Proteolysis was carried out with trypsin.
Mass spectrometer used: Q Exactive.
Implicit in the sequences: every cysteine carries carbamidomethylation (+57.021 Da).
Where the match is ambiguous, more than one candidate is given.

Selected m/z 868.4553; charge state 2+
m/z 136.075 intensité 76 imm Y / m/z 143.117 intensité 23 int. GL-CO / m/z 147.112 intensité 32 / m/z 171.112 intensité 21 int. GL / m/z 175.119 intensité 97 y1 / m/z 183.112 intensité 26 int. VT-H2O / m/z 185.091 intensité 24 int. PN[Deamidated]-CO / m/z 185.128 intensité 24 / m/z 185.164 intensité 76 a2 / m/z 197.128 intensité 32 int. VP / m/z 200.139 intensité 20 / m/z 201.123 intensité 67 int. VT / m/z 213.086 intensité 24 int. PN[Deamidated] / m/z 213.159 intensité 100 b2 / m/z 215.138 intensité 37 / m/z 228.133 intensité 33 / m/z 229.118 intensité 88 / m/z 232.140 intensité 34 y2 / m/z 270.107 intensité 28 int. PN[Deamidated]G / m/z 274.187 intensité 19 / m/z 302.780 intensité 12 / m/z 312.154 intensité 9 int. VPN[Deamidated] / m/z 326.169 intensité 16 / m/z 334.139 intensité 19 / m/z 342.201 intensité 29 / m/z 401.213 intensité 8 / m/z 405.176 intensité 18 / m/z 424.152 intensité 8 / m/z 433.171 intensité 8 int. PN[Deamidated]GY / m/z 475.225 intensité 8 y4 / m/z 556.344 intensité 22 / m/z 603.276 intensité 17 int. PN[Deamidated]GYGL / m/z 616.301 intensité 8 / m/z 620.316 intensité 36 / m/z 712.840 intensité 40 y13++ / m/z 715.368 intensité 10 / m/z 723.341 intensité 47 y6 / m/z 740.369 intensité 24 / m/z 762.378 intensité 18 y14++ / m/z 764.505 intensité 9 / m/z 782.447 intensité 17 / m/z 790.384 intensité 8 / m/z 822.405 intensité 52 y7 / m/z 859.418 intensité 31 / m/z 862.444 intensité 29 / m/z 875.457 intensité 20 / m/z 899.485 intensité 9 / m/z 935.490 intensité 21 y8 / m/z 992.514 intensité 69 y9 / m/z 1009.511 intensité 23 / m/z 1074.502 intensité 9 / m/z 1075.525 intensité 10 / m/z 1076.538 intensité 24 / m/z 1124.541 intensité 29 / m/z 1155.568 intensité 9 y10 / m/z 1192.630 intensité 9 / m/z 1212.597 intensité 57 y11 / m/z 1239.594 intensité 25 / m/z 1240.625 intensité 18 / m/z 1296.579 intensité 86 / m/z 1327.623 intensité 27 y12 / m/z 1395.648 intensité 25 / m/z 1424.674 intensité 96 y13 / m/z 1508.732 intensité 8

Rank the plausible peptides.
  IVVPN[Deamidated]GYGLVTFQDGR [0.99]

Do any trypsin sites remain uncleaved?
Zero missed sites.

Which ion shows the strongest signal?
Peak at m/z 213.159, assigned b2: the first 2 residues (IV), charge 1+.